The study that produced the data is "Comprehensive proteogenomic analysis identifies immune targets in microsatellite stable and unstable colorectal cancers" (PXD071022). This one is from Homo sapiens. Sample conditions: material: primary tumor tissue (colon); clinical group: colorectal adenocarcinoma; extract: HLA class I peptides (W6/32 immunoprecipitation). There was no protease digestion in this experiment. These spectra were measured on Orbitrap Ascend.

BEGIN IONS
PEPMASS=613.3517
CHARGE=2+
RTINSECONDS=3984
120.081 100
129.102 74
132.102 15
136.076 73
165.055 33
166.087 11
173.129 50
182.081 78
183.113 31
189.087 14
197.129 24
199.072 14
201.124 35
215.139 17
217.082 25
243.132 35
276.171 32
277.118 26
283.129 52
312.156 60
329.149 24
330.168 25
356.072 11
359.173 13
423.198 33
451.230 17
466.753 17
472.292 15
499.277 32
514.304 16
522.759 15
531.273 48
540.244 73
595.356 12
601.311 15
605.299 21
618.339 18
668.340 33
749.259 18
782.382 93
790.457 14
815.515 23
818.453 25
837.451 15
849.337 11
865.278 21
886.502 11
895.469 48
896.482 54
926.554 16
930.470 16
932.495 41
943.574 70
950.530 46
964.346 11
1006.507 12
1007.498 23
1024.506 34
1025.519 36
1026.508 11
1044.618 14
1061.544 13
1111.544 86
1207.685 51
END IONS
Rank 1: FKLKNLAQTY (prob. 99%)
Modifications: none | Molecular formula: C58H92N14O15 | Calculated monoisotopic mass: 1224.6867 Da | Error: +1.8 ppm | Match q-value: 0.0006 | Source protein: Protein PML (PML, P29590) | Protein's organism: Homo sapiens | Measured neutral mass: 1224.689 Da
Peak assignments: y1 (182.081), y2 (283.129), y7 (837.451), y8 (950.530), b2 (276.171), b7 (815.515), b8 (943.574), b8^2+ (472.292), b9 (1044.618), b8-NH3 (926.554), b9-NH3^2+ (514.304), imm(F) (120.081), imm(Y) (136.076)